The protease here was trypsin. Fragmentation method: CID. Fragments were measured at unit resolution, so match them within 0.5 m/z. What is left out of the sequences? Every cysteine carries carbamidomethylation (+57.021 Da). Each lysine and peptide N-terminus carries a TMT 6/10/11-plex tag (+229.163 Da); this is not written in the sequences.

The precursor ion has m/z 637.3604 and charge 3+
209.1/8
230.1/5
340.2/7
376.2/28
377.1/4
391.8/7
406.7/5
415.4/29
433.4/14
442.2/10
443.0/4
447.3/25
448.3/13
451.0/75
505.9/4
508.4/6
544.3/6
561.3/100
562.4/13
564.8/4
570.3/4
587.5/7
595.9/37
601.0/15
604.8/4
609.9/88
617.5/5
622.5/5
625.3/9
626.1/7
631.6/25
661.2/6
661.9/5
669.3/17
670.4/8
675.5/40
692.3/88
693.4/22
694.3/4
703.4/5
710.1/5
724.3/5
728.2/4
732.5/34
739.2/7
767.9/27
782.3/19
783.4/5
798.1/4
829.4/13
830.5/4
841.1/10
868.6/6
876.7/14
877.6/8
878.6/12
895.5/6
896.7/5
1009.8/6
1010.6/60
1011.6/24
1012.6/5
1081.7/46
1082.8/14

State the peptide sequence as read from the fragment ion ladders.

Precursor record: m/z 637.3604 | charge 3+ | neutral mass 1909.059 Da.

y ladder as read from the C-terminus, with water plus a proton (19.018) as the base:
y1 376.2: +357.2 = K(+229.16)
y2 447.3: +71.1 = A
y3 561.3: +114.0 = N
y4 692.3: +131.0 = M
y5 829.4: +137.1 = H
The last y ion falls 1080.7 short of MH+, which corresponds to a gap (residues unknown)

b ions: N-terminus first, starting mass one proton (1.007):
b? 570.3: +569.3 = a gap (residues unknown)
b? 669.3: +99.0 = V
b? 782.3: +113.0 = L/I
b? 895.5: +113.2 = L/I
b? 1010.6: +115.1 = D
b? 1081.7: +71.1 = A

Partial sequence: {569.3}VLLDAHMNAK. I and L are not distinguished.

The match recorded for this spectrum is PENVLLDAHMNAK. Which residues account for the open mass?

569.3 = [TMT6plex]-PEN (calculated 569.301)
Peptide mass: 1909.050 Da (calculated).

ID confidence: highly likely, 90%
Explained peaks: 376.2 (y1); 377.1 (y1 isotope); 415.4 (y5^2); 447.3 (y2); 451.0 (y6^2); 505.9 (b7^2); 508.4 (y7^2); 544.3 (y3-17); 561.3 (y3); 562.4 (y3 isotope); 564.8 (y8^2); 570.3 (b3); 601.0 (b9-18^2); 609.9 (b9^2); 631.6 (precursor-18^3); 661.9 (y10-18^2); 669.3 (b4); 670.4 (b4 isotope); 675.5 (b10^2); 692.3 (y4); 693.4 (y4 isotope); 732.5 (b11^2); 767.9 (b12^2); 782.3 (b5); 829.4 (y5); 830.5 (y5 isotope); 895.5 (b6); 1010.6 (b7); 1011.6 (b7 isotope); 1081.7 (b8); 1082.8 (b8 isotope)